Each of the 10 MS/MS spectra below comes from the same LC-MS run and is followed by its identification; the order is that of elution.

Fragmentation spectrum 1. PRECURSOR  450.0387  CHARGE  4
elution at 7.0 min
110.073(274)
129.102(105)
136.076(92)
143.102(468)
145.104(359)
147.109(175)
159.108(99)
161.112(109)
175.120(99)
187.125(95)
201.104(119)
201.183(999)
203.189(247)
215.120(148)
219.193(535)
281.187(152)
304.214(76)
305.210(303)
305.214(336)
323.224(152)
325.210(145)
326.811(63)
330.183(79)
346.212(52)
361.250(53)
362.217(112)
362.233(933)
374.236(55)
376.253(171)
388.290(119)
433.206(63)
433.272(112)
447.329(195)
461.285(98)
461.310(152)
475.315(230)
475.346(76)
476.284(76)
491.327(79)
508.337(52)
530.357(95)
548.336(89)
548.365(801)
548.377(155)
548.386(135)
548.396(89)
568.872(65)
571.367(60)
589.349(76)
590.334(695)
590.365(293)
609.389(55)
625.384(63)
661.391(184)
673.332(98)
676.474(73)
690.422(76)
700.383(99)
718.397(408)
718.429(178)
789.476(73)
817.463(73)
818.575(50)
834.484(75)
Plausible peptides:
1. [iTRAQ8plex]-GIDAGVK[iTRAQ8plex]PK[iTRAQ8plex]	99%
Modified residues: an iTRAQ 8-plex tag on the N-terminus, an iTRAQ 8-plex tag on K7 and an iTRAQ 8-plex tag on K9
Matched peaks:
* 305.21 = tag ion
* 362.23 = b1
* 447.33 = a2
* 475.32 = b2
* 530.36 = y2-H2O
* 548.38 = y2
* 568.87 = y5^2
* 590.33 = b3
* 625.38 = b7^2
* 661.39 = b4
* 700.38 = b5-H2O
* 718.40 = b5
* 718.43 = y8^2
* 789.48 = a6
* 817.46 = b6

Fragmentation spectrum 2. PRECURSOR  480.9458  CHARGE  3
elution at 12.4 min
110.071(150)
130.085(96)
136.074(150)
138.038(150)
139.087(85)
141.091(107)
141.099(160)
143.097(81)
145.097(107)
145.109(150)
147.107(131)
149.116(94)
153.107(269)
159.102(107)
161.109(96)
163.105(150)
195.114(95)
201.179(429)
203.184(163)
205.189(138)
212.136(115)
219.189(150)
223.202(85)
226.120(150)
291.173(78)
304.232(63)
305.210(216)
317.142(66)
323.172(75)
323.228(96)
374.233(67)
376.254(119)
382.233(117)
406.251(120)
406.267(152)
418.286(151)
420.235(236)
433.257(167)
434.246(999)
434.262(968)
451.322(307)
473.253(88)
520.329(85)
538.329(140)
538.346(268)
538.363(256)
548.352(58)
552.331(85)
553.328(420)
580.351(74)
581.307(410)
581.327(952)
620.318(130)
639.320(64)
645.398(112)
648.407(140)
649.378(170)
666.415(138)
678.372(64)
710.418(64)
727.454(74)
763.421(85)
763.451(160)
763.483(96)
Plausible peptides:
1. [iTRAQ8plex]-EFPPQSK[iTRAQ8plex]	99%
Modified residues: an iTRAQ 8-plex tag on the N-terminus and an iTRAQ 8-plex tag on K7
Matched peaks:
* 305.21 = tag ion
* 323.17 = PPQ internal
* 382.23 = y4^2
* 406.27 = a1
* 434.26 = b1
* 451.32 = y1
* 520.33 = y2-H2O
* 538.35 = y2
* 553.33 = a2
* 581.33 = b2
* 648.41 = y3-H2O
* 649.38 = y3-NH3
* 666.42 = y3
* 678.37 = b3
* 763.45 = y4

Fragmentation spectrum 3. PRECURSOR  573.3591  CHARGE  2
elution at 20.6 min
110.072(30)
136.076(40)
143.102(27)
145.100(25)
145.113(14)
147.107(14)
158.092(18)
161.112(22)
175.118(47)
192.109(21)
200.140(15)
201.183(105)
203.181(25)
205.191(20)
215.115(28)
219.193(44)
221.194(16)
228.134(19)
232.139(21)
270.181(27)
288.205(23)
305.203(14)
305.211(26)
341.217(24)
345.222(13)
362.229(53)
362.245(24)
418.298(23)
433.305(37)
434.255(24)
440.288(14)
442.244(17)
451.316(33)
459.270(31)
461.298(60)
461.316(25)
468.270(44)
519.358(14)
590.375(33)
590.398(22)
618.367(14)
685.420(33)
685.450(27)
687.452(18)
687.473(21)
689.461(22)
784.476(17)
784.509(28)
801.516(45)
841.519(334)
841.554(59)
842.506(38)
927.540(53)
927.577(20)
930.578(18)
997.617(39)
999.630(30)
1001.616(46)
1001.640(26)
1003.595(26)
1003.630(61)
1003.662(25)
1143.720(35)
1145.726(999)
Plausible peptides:
1. [iTRAQ8plex]-GVLINIGR	90%
Modified residues: an iTRAQ 8-plex tag on the N-terminus
Matched peaks:
* 158.09 = y1-NH3
* 175.12 = y1
* 215.12 = y2-NH3
* 232.14 = y2
* 305.21 = tag ion
* 345.22 = y3
* 362.23 = b1
* 433.31 = a2
* 442.24 = y4-NH3
* 459.27 = y4
* 461.30 = b2
* 685.45 = y6
* 687.47 = b4
* 784.48 = b5-NH3
* 784.51 = y7
* 801.52 = b5
* 1145.73 = prec

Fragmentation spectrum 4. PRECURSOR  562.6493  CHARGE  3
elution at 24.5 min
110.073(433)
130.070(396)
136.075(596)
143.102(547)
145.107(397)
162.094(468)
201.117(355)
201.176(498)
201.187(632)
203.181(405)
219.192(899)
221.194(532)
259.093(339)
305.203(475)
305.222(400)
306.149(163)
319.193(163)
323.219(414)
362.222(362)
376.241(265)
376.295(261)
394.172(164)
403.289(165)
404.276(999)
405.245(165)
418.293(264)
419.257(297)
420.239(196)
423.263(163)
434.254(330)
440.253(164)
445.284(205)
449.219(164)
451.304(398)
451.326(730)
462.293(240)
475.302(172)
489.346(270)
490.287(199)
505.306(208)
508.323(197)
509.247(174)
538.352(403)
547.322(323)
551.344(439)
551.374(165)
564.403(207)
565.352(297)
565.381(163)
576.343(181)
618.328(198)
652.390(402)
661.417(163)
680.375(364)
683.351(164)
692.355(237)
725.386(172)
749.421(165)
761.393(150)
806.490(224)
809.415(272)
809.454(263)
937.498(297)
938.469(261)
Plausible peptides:
1. [iTRAQ8plex]-VFEEAGALNK[iTRAQ8plex]	99%
Modified residues: an iTRAQ 8-plex tag on the N-terminus and an iTRAQ 8-plex tag on K10
Matched peaks:
* 376.30 = a1
* 404.28 = b1
* 451.33 = y1
* 551.34 = b2
* 565.35 = y2
* 652.39 = a3
* 661.42 = y3-NH3
* 680.38 = b3
* 806.49 = y5
* 809.45 = b4
* 937.50 = b6

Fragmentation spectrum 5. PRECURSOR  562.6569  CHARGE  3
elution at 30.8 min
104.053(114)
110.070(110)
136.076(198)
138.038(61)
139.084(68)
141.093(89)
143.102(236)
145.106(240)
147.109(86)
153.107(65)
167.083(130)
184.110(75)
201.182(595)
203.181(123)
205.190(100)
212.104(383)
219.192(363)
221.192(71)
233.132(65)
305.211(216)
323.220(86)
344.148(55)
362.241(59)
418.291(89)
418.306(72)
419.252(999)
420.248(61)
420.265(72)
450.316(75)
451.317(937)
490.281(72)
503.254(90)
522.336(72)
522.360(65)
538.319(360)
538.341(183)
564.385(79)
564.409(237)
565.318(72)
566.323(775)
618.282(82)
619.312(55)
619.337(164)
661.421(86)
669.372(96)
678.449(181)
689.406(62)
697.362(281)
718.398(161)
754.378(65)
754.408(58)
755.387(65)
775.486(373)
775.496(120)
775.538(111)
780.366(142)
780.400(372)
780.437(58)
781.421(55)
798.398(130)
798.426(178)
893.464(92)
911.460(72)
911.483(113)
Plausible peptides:
1. [iTRAQ8plex]-NFMTLPNIK[iTRAQ8plex]	99%
Modified residues: an iTRAQ 8-plex tag on the N-terminus and an iTRAQ 8-plex tag on K9
Matched peaks:
* 104.05 = immonium M
* 184.11 = PN-CO internal
* 212.10 = PN internal
* 305.21 = tag ion
* 419.25 = b1
* 451.32 = y1
* 538.32 = a2
* 564.41 = y2
* 566.32 = b2
* 661.42 = y3-NH3
* 669.37 = a3
* 678.45 = y3
* 697.36 = b3
* 775.50 = y4
* 780.40 = b4-H2O
* 798.43 = b4
* 893.46 = b5-H2O
* 911.48 = b5

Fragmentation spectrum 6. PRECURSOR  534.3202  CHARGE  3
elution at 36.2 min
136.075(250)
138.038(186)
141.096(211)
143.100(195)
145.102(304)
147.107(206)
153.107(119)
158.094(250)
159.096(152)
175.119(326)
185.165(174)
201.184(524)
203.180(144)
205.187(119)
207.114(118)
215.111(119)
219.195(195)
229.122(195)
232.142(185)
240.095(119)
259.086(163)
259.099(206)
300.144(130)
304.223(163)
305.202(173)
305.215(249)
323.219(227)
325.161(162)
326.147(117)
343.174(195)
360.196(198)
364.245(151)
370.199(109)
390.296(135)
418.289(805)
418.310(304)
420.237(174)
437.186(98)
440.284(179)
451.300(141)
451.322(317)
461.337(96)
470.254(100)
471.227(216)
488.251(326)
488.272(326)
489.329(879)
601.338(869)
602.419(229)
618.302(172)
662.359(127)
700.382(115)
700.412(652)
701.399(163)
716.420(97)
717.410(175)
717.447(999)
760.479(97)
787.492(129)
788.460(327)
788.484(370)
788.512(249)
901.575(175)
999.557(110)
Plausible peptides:
1. [iTRAQ8plex]-LALDALVIQQGR	99%
Modified residues: an iTRAQ 8-plex tag on the N-terminus
Matched peaks:
* 158.09 = y1-NH3
* 175.12 = y1
* 215.11 = y2-NH3
* 229.12 = LD internal
* 232.14 = y2
* 305.22 = tag ion
* 343.17 = y3-NH3
* 360.20 = y3
* 390.30 = a1
* 418.29 = b1
* 461.34 = a2
* 470.25 = y4-H2O
* 471.23 = y4-NH3
* 488.25 = y4
* 489.33 = b2
* 601.34 = y5
* 602.42 = b3
* 700.41 = y6
* 717.45 = b4
* 760.48 = a5
* 788.48 = b5
* 901.58 = b6
* 999.56 = y9

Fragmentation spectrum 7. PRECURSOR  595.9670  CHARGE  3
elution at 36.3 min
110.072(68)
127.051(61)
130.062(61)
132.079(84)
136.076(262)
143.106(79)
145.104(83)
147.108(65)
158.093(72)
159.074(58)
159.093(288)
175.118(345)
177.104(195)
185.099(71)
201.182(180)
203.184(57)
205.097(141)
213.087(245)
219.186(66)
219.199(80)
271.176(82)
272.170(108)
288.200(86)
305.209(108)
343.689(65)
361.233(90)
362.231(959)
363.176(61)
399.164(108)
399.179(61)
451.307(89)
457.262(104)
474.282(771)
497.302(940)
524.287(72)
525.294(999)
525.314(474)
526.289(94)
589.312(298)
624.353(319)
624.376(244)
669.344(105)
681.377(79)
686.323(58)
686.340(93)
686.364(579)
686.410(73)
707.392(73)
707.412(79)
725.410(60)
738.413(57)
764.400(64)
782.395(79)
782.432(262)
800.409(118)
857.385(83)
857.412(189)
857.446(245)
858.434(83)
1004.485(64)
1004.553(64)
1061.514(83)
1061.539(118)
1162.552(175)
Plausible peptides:
1. [iTRAQ8plex]-GYVTGFGNPDWLR	99%
Modified residues: an iTRAQ 8-plex tag on the N-terminus
Matched peaks:
* 136.08 = immonium Y
* 158.09 = y1-NH3
* 159.07 = TG internal
* 159.09 = immonium W
* 175.12 = y1
* 177.10 = GF-CO internal
* 205.10 = GF internal
* 213.09 = PD internal
* 271.18 = y2-NH3
* 288.20 = y2
* 305.21 = tag ion
* 343.69 = y5^2
* 362.23 = b1
* 399.16 = PDW internal
* 457.26 = y3-NH3
* 474.28 = y3
* 497.30 = a2
* 525.29 = b2
* 526.29 = b2 M+1
* 589.31 = y4
* 624.38 = b3
* 669.34 = y5-NH3
* 686.36 = y5
* 707.41 = b4-H2O
* 725.41 = b4
* 764.40 = b5-H2O
* 782.40 = y6-H2O
* 782.43 = b5
* 800.41 = y6
* 857.41 = y7
* 1004.49 = y8
* 1061.51 = y9
* 1162.55 = y10

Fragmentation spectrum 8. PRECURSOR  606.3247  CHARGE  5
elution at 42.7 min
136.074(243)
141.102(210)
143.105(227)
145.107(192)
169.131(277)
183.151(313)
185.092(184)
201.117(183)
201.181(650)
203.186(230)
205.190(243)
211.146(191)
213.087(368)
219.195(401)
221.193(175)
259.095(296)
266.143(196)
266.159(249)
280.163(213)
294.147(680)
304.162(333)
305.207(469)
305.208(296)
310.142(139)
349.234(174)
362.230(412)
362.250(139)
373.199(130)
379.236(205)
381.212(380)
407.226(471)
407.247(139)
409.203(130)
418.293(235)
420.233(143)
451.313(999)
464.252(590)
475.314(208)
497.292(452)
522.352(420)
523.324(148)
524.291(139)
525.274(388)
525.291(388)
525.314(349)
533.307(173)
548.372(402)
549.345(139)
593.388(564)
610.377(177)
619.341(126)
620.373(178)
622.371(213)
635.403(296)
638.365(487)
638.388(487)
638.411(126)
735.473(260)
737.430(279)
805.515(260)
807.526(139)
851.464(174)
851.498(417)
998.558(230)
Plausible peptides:
1. [iTRAQ8plex]-GYLVNFGQSSGTPDPVPLSTLAAK[iTRAQ8plex]	90%
Modified residues: an iTRAQ 8-plex tag on the N-terminus and an iTRAQ 8-plex tag on K24
Matched peaks:
* 136.07 = immonium Y
* 305.21 = tag ion
* 310.14 = PDP internal
* 362.23 = b1
* 373.20 = STLA internal
* 409.20 = PDPV internal
* 451.31 = y1
* 497.29 = a2
* 522.35 = y2
* 525.29 = b2
* 593.39 = y3
* 610.38 = a3
* 619.34 = PDPVPL internal
* 620.37 = b3-H2O
* 638.39 = b3
* 737.43 = b4
* 807.53 = y5
* 851.50 = b5
* 998.56 = b6

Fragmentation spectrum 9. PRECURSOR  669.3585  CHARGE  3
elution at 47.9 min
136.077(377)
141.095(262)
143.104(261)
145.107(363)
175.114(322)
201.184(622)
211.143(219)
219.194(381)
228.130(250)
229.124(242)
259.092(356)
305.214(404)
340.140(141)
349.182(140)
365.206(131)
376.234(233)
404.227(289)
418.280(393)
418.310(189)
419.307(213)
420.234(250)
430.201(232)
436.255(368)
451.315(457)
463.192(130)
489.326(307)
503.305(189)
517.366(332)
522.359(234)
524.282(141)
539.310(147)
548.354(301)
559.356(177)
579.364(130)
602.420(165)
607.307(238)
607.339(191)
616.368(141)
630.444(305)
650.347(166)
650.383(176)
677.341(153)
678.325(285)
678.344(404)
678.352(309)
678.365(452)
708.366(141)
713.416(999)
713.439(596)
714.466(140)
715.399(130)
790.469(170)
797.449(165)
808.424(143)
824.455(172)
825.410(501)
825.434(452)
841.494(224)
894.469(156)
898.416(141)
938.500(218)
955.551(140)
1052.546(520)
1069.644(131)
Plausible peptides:
1. [iTRAQ8plex]-MGNAFLNLQPLVSAAR	99%
Modified residues: an iTRAQ 8-plex tag on the N-terminus | Source protein: C2 domain-containing protein (Ahy_B04g069689, A0A444ZDA9) | Protein's organism: Arachis hypogaea
Matched peaks:
* 175.11 = y1
* 229.12 = y2-NH3
* 305.21 = tag ion
* 404.23 = y4
* 436.26 = b1
* 503.31 = y5
* 607.31 = b3
* 616.37 = y6
* 678.35 = b4
* 713.44 = y7
* 808.42 = b5-NH3
* 824.46 = y8-NH3
* 825.43 = b5
* 841.49 = y8
* 938.50 = b6
* 1052.55 = b7

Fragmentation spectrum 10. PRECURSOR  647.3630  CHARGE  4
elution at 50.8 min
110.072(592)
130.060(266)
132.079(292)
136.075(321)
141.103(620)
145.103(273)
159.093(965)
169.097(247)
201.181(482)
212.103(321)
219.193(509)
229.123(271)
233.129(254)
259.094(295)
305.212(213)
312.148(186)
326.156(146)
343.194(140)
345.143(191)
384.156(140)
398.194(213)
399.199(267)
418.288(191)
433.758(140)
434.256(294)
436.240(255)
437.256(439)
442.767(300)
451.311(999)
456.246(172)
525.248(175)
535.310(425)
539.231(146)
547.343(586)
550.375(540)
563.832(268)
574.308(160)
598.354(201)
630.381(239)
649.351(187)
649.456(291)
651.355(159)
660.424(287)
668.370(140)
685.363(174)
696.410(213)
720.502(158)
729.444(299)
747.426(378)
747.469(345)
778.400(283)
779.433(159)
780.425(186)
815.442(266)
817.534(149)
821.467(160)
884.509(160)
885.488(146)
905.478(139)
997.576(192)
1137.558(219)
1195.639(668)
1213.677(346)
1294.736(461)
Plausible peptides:
1. [iTRAQ8plex]-ELLSHLESVLTNEPAVVK[iTRAQ8plex]	99%
Modified residues: an iTRAQ 8-plex tag on the N-terminus and an iTRAQ 8-plex tag on K18 | Source protein: alpha,alpha-trehalose-phosphate synthase (UDP-forming) (Ahy_A05g025334, A0A445D852) | Protein's organism: Arachis hypogaea
Matched peaks:
* 110.07 = immonium H
* 305.21 = tag ion
* 345.14 = TNE internal
* 433.76 = b5-H2O^2
* 434.26 = b1
* 442.77 = b5^2
* 451.31 = y1
* 547.34 = b2
* 550.38 = y2
* 563.83 = b7^2
* 598.35 = b8-H2O^2
* 649.46 = y3
* 660.42 = b3
* 720.50 = y4
* 729.44 = b4-H2O
* 747.47 = b4
* 817.53 = y5
* 884.51 = b5
* 885.49 = b13^2
* 997.58 = b6
* 1195.64 = b8-H2O
* 1213.68 = b8
* 1294.74 = b9-H2O

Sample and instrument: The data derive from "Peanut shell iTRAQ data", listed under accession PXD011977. Sampled organism(s): Arachis hypogaea. The sample: run type: fraction series; material: shell; extract: high-pH reversed-phase peptide fraction; itraq channels: mixed treatment conditions. The proteins had been digested by trypsin. The mass spectrometer was TripleTOF 5600.